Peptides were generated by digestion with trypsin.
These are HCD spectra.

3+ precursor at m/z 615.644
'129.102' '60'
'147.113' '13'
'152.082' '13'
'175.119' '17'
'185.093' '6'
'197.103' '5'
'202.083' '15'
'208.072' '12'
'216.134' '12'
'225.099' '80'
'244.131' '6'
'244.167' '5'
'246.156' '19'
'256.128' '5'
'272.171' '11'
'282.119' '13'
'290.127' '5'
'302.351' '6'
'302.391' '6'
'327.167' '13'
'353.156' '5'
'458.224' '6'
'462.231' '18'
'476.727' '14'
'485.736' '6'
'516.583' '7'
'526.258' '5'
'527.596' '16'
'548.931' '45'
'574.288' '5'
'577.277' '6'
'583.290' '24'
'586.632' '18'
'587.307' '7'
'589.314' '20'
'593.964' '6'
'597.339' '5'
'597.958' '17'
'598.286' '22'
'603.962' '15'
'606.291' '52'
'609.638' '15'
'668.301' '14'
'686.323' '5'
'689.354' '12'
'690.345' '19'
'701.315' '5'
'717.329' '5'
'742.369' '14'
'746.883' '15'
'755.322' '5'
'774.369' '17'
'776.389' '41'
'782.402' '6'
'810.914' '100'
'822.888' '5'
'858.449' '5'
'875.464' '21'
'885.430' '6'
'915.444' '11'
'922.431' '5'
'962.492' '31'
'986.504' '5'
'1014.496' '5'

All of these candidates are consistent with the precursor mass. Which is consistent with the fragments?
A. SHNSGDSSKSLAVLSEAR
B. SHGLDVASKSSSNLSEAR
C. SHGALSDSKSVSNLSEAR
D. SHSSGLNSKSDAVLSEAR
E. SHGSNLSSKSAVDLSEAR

Answer: C, SHGALSDSKSVSNLSEAR.

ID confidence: firm
Fragment ions:
y1	175.119
y2	246.156
y4	462.231
y6	689.354
y7	776.389
y8	875.464
y9	962.492
y11++	589.314
y13++	690.345
y14++	746.883
y15++	782.402
y16++	810.914
y17+++	586.632
b2	225.099
b3	282.119
b4	353.156
b7	668.301
b10++	485.736
b10-H2O++	476.727
b11-H2O++	526.258
a2	197.103
parent-H2O+++	609.638
internal SN	202.083
internal SK	216.134